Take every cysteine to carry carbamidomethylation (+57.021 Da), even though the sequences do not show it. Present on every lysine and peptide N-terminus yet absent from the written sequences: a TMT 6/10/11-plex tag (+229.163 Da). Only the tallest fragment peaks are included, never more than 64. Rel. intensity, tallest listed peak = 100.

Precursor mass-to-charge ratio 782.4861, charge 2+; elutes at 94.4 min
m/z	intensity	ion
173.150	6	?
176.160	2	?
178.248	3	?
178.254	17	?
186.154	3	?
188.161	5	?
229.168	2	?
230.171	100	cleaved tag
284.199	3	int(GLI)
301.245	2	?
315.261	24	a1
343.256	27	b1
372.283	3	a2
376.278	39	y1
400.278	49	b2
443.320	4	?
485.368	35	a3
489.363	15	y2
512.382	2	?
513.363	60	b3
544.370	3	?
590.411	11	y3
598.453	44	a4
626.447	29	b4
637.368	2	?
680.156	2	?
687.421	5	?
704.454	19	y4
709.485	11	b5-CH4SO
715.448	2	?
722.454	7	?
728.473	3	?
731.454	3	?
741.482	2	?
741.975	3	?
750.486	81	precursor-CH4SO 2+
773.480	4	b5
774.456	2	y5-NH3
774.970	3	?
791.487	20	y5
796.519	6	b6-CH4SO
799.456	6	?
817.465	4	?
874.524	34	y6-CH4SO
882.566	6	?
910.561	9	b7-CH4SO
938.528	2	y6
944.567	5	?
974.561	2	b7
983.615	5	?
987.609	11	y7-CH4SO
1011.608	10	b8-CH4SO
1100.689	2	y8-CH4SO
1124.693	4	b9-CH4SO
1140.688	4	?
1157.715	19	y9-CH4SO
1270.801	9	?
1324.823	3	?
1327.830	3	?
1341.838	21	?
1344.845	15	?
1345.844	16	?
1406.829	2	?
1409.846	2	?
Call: LGLIM[+15.9949]SNTLK (99%)
Elemental formula: C64[13C]8H128N14[15N]2O19S | Precursor error: +6.7 ppm | Matched intensity: 78% | Bonds covered: 9 of 9 | Protein match: histidine kinase (Dhaf_2790, B8FX95) | Residues: 20-29 | Species: Desulfitobacterium hafniense | Observed mass: 1562.958 Da | Order taken from the database: none

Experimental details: The sample was obtained from Desulfitobacterium hafniense DCB-2. Sample details: strain: DCB-2; material: cells; extract: OFF-Gel peptide fraction; fraction: 12. Enzyme used for proteolysis: trypsin. MS instrument: Orbitrap Fusion Lumos | fragmentation: HCD.